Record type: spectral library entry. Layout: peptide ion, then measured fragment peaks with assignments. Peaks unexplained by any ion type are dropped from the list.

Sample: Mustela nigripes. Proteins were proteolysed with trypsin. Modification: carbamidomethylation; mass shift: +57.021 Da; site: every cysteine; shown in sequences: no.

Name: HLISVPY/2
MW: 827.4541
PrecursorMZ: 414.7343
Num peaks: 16
182.08 4 y1
199.18 3 int LI-CO
223.16 46 a2
227.17 1 int LI
251.15 74 b2
279.13 100 y2
296.20 4 int LIS-H2O
300.19 1 int ISV
314.21 2 int LIS
346.22 28 b3-H2O
364.23 24 b3
433.26 41 b4-H2O
451.27 18 b4
522.34 11 a5
532.32 25 b5-H2O
550.33 11 b5
Probability correct: 95%

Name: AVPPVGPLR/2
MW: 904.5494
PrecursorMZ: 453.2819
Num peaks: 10
171.11 10 b2
175.12 25 y1
197.13 7 int VP
319.70 63 y6 2+
368.23 100 y7 2+
385.26 7 y3
442.28 26 y4
541.35 27 y5
638.40 93 y6
735.45 32 y7
Probability correct: 99%